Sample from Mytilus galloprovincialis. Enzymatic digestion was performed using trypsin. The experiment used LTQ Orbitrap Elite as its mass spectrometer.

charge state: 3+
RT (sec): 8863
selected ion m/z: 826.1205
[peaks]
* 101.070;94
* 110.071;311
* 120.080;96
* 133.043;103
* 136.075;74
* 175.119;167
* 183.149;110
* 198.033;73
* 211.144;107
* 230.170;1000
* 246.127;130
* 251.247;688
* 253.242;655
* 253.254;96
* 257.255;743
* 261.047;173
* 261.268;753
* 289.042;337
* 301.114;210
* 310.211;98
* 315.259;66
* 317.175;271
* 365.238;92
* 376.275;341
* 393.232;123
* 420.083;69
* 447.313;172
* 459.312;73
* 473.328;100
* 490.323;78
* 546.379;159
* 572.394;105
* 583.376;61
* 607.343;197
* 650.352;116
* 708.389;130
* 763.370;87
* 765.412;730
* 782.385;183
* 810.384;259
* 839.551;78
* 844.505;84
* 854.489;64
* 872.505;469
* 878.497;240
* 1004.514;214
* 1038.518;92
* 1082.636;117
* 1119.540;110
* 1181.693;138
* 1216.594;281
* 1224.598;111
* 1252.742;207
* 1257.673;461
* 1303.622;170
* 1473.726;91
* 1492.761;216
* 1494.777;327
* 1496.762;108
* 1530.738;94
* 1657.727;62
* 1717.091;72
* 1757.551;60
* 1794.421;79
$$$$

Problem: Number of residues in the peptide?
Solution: The peptide has 18 residues.

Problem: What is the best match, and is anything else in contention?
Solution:
- DGQITK[TMT6plex]PIVAWC[Carbamidomethyl]IGTC[Carbamidomethyl]AK[TMT6plex] [0.99]

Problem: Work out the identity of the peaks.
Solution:
ion	m/z
Q immonium	101.070
C(cam) immonium	133.043
tag ion	230.170
b3	301.114
int PIV	310.211
y1	376.275
y2	447.313
int ITK[TMT6plex]	572.394
y3	607.343
y4	708.389
y5	765.412
a6	844.505
b6-H2O	854.489
b6	872.505
y6	878.497
y7	1038.518
b8	1082.636
b9	1181.693
y8	1224.598
b10	1252.742

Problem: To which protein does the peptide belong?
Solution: ATP-citrate synthase (MGAL_10B008351, A0A8B6DV70), residues 719 to 736.

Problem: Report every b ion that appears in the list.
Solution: b3, b6, b8, b9 and b10.

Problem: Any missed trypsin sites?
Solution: It has none.